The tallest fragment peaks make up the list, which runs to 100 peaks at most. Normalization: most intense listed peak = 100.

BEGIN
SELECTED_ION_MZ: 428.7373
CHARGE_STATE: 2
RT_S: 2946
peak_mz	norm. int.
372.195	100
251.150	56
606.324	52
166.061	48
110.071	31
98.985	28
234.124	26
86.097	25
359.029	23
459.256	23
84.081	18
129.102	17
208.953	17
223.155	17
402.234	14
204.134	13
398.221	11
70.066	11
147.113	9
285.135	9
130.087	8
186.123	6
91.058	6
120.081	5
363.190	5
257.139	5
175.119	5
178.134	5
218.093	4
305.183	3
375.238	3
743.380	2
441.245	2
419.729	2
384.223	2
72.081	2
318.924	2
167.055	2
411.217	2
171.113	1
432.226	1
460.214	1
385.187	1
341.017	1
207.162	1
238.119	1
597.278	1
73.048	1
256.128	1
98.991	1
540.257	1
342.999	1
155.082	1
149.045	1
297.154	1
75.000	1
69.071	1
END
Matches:
1. IHFGPTGK [0.99]
PTMs: none | Elemental formula: C40H61N11O10 | Error: -0.3 ppm | Share of listed intensity explained: 70% | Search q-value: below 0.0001
Peaks accounted for: P immonium (70.066); K-NH3 immonium (84.081); L/I immonium (86.097); H immonium (110.071); F immonium (120.081); y1-H2O (129.102); y1-NH3 (130.087); y1 (147.113); int GP (155.082); y2-H2O (186.123); y2 (204.134); a2 (223.155); int GPT-H2O (238.119); b2 (251.150); int GPT (256.128); int HF-CO (257.139); int HF (285.135); y3 (305.183); y7-H2O^2 (363.190); y7^2 (372.195); y4-H2O (384.223); b3 (398.221); y4 (402.234); p-H2O^2 (419.729); y5-H2O (441.245); y5 (459.256); y6 (606.324); y7 (743.380)

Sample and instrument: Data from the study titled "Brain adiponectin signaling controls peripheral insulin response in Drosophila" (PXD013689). Species: Drosophila melanogaster. Sample conditions: material: whole larvae lysate; extract: anti-Myc immunoprecipitation. The enzyme used for digestion was trypsin. The measurements were made on Q Exactive.